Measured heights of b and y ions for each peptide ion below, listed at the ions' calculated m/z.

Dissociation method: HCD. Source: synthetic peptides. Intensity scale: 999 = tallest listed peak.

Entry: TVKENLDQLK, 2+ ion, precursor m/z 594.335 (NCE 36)
147.113 420 y1
201.123 200 b2
260.197 260 y2
388.255 200 y3
400.711 30 b7^2
458.261 120 b4
494.277 679 y8^2
503.282 340 y4
543.811 50 y9^2
572.304 30 b5
616.366 190 y5
730.409 529 y6
800.415 50 b7
859.452 919 y7
928.473 40 b8
987.547 999 y8

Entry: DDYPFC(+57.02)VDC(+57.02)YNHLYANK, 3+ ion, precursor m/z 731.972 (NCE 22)
231.061 110 b2
261.156 10 y2
332.193 20 y3
394.124 120 b3
491.177 30 b4
495.256 20 y4
591.772 20 y9^2
649.285 40 y10^2
698.819 50 y11^2
778.835 110 y12^2
852.369 130 y13^2
900.895 999 y14^2
982.427 70 y15^2

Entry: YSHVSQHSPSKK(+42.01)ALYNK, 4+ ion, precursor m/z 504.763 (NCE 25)
147.113 230 y1
251.103 120 b2
364.213 40 y9^3
388.162 100 b3
389.727 120 y6^2
420.193 280 b7^2
424.219 40 y3
463.709 490 b8^2
470.237 140 b12^3
487.230 150 b4
493.916 90 b13^3
510.607 140 y13^3
531.611 40 b14^3
537.303 130 y4
543.630 160 y14^3
545.816 999 y9^2
589.332 939 y10^2
608.340 150 y5
618.327 559 y16^3
619.799 40 b11^2
623.980 50 b16^3
657.862 40 y11^2
702.321 40 b6
778.446 30 y6

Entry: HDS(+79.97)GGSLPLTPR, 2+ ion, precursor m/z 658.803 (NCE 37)
175.119 230 y1
253.093 999 b2
272.172 220 y2
373.219 60 y3
486.303 30 y4
534.134 30 b5
583.356 460 y5
590.274 30 y11^2
621.166 40 b6
696.440 110 y6
734.250 40 b7
783.472 70 y7
840.494 80 y8
897.515 430 y9

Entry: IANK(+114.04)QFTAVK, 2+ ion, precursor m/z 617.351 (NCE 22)
147.113 320 y1
185.128 140 b2
246.181 110 y2
299.171 60 b3
317.218 140 y3
418.266 150 y4
468.269 60 y7^2
525.291 999 y8^2
541.309 140 b4
560.809 639 y9^2
565.334 230 y5
669.368 100 b5
693.393 250 y6
816.436 80 b6
917.484 130 b7
935.531 200 y7
988.521 140 b8
1049.574 270 y8
1087.589 360 b9
1120.611 80 y9

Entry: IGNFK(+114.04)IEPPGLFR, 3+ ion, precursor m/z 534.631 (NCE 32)
171.113 50 b2
175.119 30 y1
285.156 80 b3
295.176 190 y5^2
322.187 30 y2
337.685 20 b5^2
343.703 549 y6^2
432.224 50 b4
435.271 10 y3
492.293 120 y4
589.346 689 y5
659.369 10 y10^2
674.362 180 b5
686.398 999 y6
787.446 120 b6
815.441 100 y7
916.489 90 b7
928.525 60 y8

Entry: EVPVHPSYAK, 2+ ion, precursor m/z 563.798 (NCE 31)
147.113 130 y1
218.150 30 y2
229.118 80 b2
326.171 10 b3
351.682 280 y6^2
401.216 40 y7^2
449.743 999 y8^2
468.245 60 y4
499.277 30 y9^2
562.298 10 b5
565.298 569 y5
702.357 300 y6
801.425 90 y7
898.478 559 y8
980.484 10 b9

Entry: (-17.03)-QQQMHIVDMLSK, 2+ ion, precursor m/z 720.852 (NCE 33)
147.113 519 y1
234.145 999 y2
240.098 649 b2
347.229 200 y3
368.156 759 b3
424.708 10 b7^2
471.758 220 y8^2
478.269 519 y4
482.221 50 b8^2
499.197 50 b4
537.278 60 y9^2
593.296 230 y5
601.307 30 y10^2
604.284 20 b10^2
636.256 749 b5
647.800 20 b11^2
665.336 10 y11^2
692.365 320 y6
749.340 420 b6
805.449 240 y7
848.408 210 b7
942.508 240 y8
963.435 669 b8
1073.548 70 y9
1094.476 340 b9
1201.607 10 y10
1207.560 120 b10
1294.592 30 b11

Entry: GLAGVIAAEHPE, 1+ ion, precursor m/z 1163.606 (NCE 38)
148.060 20 y1
171.113 130 b2
242.150 240 b3
245.113 999 y2
299.171 549 b4
382.172 260 y3
398.240 480 b5
511.215 40 y4
511.324 100 b6
582.252 40 y5
582.361 90 b7
653.289 60 y6
653.398 40 b8
919.500 40 b10

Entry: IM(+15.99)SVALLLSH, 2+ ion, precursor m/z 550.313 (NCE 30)
156.077 400 y1
243.109 519 y2
261.127 719 b2
348.159 180 b3
356.193 310 y3
447.227 50 b4
469.277 250 y4
493.771 210 y9^2
582.361 230 y5
631.348 70 b6
653.398 529 y6
744.432 50 b7
752.466 200 y7
839.499 999 y8
986.534 140 y9

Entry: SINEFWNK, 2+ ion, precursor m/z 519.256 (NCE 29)
147.113 140 y1
201.123 210 b2
261.156 150 y2
315.166 40 b3
447.235 180 y3
594.303 200 y4
723.346 140 y5
837.389 999 y6

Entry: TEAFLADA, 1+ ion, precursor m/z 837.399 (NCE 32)
205.082 80 y2
231.098 370 b2
276.119 30 y3
302.135 999 b3
389.203 40 y4
449.203 260 b4
562.287 70 b5